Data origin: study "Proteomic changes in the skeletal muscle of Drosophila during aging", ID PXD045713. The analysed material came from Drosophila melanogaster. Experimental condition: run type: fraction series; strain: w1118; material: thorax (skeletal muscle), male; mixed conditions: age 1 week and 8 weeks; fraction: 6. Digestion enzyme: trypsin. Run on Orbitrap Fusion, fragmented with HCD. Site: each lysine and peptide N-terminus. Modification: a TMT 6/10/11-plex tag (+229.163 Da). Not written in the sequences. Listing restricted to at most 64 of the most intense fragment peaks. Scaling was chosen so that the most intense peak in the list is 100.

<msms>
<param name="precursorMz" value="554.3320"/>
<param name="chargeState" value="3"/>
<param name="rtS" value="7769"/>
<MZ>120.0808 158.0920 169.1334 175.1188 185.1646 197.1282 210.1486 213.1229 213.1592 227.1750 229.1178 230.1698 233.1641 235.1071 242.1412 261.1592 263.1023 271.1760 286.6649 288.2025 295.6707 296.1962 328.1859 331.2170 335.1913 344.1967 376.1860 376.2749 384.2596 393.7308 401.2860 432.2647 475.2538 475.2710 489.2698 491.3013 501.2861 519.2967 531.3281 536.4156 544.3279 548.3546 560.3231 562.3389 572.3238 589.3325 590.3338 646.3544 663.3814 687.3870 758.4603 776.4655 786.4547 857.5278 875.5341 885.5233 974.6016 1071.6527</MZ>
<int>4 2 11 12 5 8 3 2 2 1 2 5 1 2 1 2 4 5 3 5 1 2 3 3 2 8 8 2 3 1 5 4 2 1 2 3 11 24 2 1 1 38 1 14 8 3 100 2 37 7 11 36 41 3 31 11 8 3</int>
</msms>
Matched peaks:
m/z 120.0808: imm(F)
m/z 158.0920: y1-NH3
m/z 169.1334: int PV-CO
m/z 175.1188: y1
m/z 185.1646: int VI-CO
m/z 197.1282: int PV
m/z 213.1592: int VI
m/z 227.1750: int LI
m/z 229.1178: int ID
m/z 230.1698: intact tag
m/z 233.1641: int FL-CO
m/z 235.1071: int DF-CO
m/z 261.1592: int FL
m/z 263.1023: int DF
m/z 271.1760: y2-NH3
m/z 288.2025: y2
m/z 296.1962: int PVV
m/z 328.1859: int VID
m/z 331.2170: b1
m/z 376.1860: int IDF
m/z 384.2596: y3-NH3
m/z 401.2860: y3
m/z 432.2647: b2
m/z 475.2538: int VIDF
m/z 489.2698: int IDFL
m/z 491.3013: a3
m/z 501.2861: b3-H2O
m/z 519.2967: b3
m/z 531.3281: y4-NH3
m/z 548.3546: y4
m/z 562.3389: a4
m/z 572.3238: b4-H2O
m/z 590.3338: b4
m/z 646.3544: y5-NH3
m/z 663.3814: y5
m/z 687.3870: b5
m/z 758.4603: y6-H2O
m/z 776.4655: y6
m/z 786.4547: b6
m/z 857.5278: y7-H2O
m/z 875.5341: y7
m/z 885.5233: b7
m/z 974.6016: y8
m/z 1071.6527: y9
Matches:
1) TTSAPVVIDFLIR	99%
PTMs: only the fixed ones
Molecular formula: C74[13C]4H130N17[15N]O21
Intensity explained: 94%
Observed mass: 1659.974 Da
Residues the ladder does not order: none